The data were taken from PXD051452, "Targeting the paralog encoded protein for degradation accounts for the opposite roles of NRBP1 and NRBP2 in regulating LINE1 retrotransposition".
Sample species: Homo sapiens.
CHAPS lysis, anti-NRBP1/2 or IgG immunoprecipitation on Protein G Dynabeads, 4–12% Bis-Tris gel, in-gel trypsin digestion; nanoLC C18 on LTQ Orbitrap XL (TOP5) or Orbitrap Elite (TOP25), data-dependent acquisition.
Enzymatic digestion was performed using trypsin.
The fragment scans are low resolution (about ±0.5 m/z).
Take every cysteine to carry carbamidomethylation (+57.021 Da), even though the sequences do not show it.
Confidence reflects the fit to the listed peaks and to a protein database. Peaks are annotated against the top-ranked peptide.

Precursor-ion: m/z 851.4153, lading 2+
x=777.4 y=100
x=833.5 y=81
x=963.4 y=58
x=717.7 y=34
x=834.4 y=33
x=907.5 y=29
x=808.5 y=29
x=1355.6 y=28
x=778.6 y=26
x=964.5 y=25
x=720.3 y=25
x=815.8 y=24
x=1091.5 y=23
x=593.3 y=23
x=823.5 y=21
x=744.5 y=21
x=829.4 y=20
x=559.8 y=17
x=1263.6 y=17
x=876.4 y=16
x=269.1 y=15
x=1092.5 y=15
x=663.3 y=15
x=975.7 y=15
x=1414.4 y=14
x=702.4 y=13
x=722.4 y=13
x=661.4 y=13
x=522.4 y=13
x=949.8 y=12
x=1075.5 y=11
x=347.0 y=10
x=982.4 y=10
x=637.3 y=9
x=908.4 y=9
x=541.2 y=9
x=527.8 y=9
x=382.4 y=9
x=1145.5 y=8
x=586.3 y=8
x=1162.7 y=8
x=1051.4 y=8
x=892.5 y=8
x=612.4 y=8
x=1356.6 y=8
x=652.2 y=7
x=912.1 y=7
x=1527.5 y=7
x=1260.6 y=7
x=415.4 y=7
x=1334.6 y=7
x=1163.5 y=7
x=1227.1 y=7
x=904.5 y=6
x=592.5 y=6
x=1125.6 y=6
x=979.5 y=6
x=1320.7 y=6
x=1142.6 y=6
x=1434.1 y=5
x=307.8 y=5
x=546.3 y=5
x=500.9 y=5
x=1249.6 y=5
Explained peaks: 347.0 -> y3 +DGR, 720.3 -> y6 +CNV, 777.4 -> y7 +G, 876.4 -> y8 +V, 963.4 -> y9 +S, 1091.5 -> y10 +Q, 546.3 -> y10++, 1263.6 -> y12 +TA, 1320.7 -> y13 +G, 717.7 -> y14++ +L, 269.1 -> b2 +[Delta:H(2)C(2)]-EI, 382.4 -> b3 +L, 982.4 -> b10, 1142.6 -> b11 +C, 1355.6 -> b13 +NV, 1145.5 -> y11-NH3, 522.4 -> b5-H2O, 593.3 -> b6-H2O, 722.4 -> b7-NH3, 808.5 -> b8-H2O, 907.5 -> b9-H2O, 1125.6 -> b11-NH3, 908.4 -> b9-H2O isotope, 1092.5 -> y10 isotope, 1356.6 -> b13 isotope
Hits:
  [Delta:H(2)C(2)]-EILGTAQSVGCNVDGR: 85%
PTMs: an acetaldehyde adduct on the N-terminus | Calculated monoisotopic mass: 1700.8152 Da | Precursor mass error: +0.5 ppm | Matched intensity: 49% | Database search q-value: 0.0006 | Source protein: Large ribosomal subunit protein uL11 (RPL12, P30050) | Location: 131-146 | Taxon: Homo sapiens | Order not shown by the fragments: E1-I2, T5-A6, N12-V13, D14-R16